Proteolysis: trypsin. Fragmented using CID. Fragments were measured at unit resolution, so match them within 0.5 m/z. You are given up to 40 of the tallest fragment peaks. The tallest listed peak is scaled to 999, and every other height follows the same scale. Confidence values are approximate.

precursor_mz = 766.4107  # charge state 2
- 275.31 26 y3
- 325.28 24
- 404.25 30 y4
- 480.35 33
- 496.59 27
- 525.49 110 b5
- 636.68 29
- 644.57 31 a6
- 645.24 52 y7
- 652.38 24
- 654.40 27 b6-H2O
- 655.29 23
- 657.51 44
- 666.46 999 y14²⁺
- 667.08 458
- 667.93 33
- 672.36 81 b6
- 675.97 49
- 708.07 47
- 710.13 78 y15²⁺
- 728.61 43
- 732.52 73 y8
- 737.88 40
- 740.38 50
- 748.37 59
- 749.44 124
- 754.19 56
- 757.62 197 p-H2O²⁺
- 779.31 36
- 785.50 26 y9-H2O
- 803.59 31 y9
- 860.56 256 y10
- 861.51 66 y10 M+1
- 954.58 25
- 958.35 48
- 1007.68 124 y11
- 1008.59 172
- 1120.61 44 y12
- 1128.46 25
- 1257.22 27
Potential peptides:
1) ISPNLFGASALGEAGK, probability 0.99
Modifications: none | Calculated mass: 1530.8042 Da | Mass error: +1.7 ppm | Matched intensity: 60% | Protein match: Methionyl-tRNA synthetase (SAMN02745229_03017, A0A1M6AS48) | Protein's organism: Butyrivibrio fibrisolvens | Observed mass: 1530.807 Da | Residues the ladder does not order: P3-N4, A10-G12, A14-K16